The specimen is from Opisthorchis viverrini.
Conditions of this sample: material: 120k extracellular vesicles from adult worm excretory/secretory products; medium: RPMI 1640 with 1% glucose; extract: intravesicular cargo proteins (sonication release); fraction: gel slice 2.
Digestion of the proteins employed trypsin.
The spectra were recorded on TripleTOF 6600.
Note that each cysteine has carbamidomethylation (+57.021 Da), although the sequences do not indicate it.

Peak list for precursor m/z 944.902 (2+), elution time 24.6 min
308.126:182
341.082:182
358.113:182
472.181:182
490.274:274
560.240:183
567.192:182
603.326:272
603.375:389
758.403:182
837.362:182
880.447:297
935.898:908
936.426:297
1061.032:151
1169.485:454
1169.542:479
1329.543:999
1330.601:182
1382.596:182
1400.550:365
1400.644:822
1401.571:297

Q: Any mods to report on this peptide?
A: Negative.

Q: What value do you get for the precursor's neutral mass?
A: Multiplying (m/z − 1.00728) by 2 gives a neutral mass of 1887.789 Da.

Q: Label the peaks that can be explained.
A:
- y10, 1329.543
- p-H2O++, 935.898
- y9, 1169.542
- y11, 1400.550
- y7, 880.447
- p-NH3++, 936.426
- y11 13C, 1401.571
- y4, 490.274
- y5, 603.326
- b5, 560.240
- b4-NH3, 472.181
- b3-H2O, 358.113
- y13++, 837.362
- y11-H2O, 1382.596

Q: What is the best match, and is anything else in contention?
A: QSCLACCENYLDTVR, probability 0.99

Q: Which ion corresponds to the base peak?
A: The annotation at m/z 1329.543 is y10, which stands for the last 10 residues (CCENYLDTVR), charge 1+.